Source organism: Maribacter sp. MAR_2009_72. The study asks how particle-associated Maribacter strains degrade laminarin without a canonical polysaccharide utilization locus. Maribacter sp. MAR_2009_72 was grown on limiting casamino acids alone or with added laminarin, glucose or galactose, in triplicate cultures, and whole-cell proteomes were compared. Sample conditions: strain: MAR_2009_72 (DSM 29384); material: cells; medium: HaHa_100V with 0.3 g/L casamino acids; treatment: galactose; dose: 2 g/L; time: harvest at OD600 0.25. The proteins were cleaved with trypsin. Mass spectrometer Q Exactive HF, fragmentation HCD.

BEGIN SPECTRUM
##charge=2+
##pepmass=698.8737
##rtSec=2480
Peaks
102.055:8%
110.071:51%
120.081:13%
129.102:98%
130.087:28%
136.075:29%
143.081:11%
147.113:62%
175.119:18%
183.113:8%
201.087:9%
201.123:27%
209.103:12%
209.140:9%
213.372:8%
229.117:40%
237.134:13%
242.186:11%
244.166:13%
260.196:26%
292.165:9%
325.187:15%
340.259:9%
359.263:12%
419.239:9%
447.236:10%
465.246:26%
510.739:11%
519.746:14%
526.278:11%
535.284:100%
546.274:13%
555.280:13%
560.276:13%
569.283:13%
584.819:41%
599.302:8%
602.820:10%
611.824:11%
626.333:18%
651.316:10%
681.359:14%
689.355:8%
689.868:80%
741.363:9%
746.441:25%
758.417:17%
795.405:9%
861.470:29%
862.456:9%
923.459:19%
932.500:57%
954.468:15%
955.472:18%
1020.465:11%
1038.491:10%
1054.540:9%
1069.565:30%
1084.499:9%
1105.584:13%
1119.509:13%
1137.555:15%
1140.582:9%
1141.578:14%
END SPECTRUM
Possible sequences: {"EVVHADGSKDVIK": 0.99}
Modified residues: none | Molecular formula: C60H101N17O21 | Mass error: -2.1 ppm | Neutral mass: 1395.733 Da | Residues the ladder does not order: E1-V2, G7-K9
Fragment assignments: a1+ (102.055), H immonium (110.071), y1-H2O+ (129.102), y1-NH3+ (130.087), y1+ (147.113), a2+ (201.123), HA internal (209.103), VH-CO internal (209.140), b2+ (229.117), VH internal (237.134), y2-H2O+ (242.186), y2+ (260.196), y3+ (359.263), b4-H2O+ (447.236), b4+ (465.246), b10-H2O++ (510.739), b10++ (519.746), y10-H2O++ (526.278), y10++ (535.284), b11-H2O++ (560.276), b11++ (569.283), y11++ (584.819), b6+ (651.316), precursor-H2O++ (689.868), y7+ (746.441), y8+ (861.470), b9+ (923.459), y9+ (932.500), b10-H2O+ (1020.465), b10+ (1038.491), y10+ (1069.565), b11+ (1137.555)